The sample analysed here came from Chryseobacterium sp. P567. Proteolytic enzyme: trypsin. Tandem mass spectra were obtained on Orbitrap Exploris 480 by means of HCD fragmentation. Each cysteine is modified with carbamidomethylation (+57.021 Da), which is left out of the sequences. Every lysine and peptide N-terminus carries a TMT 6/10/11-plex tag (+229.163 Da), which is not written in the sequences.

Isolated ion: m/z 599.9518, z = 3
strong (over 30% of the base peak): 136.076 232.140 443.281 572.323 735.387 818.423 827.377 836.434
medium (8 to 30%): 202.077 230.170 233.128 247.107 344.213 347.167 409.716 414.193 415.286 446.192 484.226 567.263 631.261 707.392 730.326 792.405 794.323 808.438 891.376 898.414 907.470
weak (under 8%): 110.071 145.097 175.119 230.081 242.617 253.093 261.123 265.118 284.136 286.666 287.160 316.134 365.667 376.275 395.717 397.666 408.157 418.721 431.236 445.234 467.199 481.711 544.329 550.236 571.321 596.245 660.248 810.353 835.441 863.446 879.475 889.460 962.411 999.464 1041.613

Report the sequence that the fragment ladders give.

The precursor is at m/z 599.9518, its charge is 3+, and its neutral mass is 1796.834 Da.

Stepping through the y ions from the C-terminus, beginning from water plus a proton (19.018):
y1 175.119: +156.101 = R
y2 232.140: +57.021 = G
y3 347.167: +115.027 = D
y4 484.226: +137.059 = H
y5 631.261: +147.035 = M(+15.99)
y6 794.323: +163.062 = Y
y7 891.376: +97.053 = P
y8 962.411: +71.035 = A
Going from the last y ion to the whole peptide (MH+): 835.43 = a stretch of undetermined residues

b-ion ladder, read starting at the N-terminus, from a single proton (1.007):
b1 344.213: +343.206 = N with the terminal +229.16
b2 443.281: +99.068 = V
b3 572.323: +129.042 = E
b4 735.387: +163.064 = Y
b5 836.434: +101.047 = T
b6 907.470: +71.036 = A

Matched to NVEYTAPYM[Oxidation]HDGR, 1796.835 Da calc.

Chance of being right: 99%
Fragment ions: 175.119 y1, 232.140 y2, 347.167 y3, 484.226 y4, 242.617 y4(2+), 631.261 y5, 316.134 y5(2+), 794.323 y6, 397.666 y6(2+), 891.376 y7, 446.192 y7(2+), 962.411 y8, 481.711 y8(2+), 344.213 b1, 443.281 b2, 572.323 b3, 735.387 b4, 836.434 b5, 907.470 b6, 467.199 y4-17, 567.263 y5-64, 284.136 y5-64(2+), 730.326 y6-64, 365.667 y6-64(2+), 827.377 y7-64, 414.193 y7-64(2+), 898.414 y8-64, 999.464 y9-64, 818.423 b5-18, 889.460 b6-18, 415.286 a2, 544.329 a3, 707.392 a4, 808.438 a5, 879.475 a6, 233.128 internal-PY-28, 247.107 internal-YT-18, 253.093 internal-HD, 261.123 internal-PY, 265.118 internal-YT, 408.157 internal-PYM[Oxidation], 660.248 internal-PYM[Oxidation]HD, 110.071 imm H, 136.076 imm Y, 230.170 cleaved tag